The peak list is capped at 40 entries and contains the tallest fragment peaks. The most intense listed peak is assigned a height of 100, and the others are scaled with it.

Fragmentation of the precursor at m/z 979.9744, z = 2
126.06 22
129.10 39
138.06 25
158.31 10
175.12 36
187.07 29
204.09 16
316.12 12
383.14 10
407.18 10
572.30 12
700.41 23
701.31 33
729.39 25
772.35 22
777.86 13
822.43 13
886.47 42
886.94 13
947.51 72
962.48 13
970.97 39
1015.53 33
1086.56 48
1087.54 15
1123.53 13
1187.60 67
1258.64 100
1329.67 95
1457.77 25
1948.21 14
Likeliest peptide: GEEGEKAATAEGEGVQQLR
P(correct): 99%
Could also be: nothing close
Modifications: none
Calculated monoisotopic mass: 1957.9341 Da
Mass error: +0.1 ppm
Explained intensity: 70%
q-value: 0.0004
Taxon: Homo sapiens
Measured neutral mass: 1957.934 Da
Residues the ladder does not order: G1-E2, G4-E5, G12-E13, G14-L18
Peaks accounted for: 1258.64 -> y12; 1329.67 -> y13; 1187.60 -> y11; 1086.56 -> y10; 886.47 -> y8; 970.97 -> p-H2O(2+); 175.12 -> y1; 701.31 -> b7; 1015.53 -> y9; 187.07 -> b2; 1457.77 -> y14; 729.39 -> y14(2+); 700.41 -> y6; 772.35 -> b8; 886.94 -> y17(2+); 822.43 -> y16(2+); 316.12 -> b3

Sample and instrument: organism=Homo sapiens. Sample conditions: material: integrin adhesion complexes from keratinocytes; time: 72 h culture; extract: DTBP-crosslinked integrin adhesion complex isolation, in-gel trypsin digestion. Proteolysis: trypsin. Mass spectrometer: Q Exactive HF.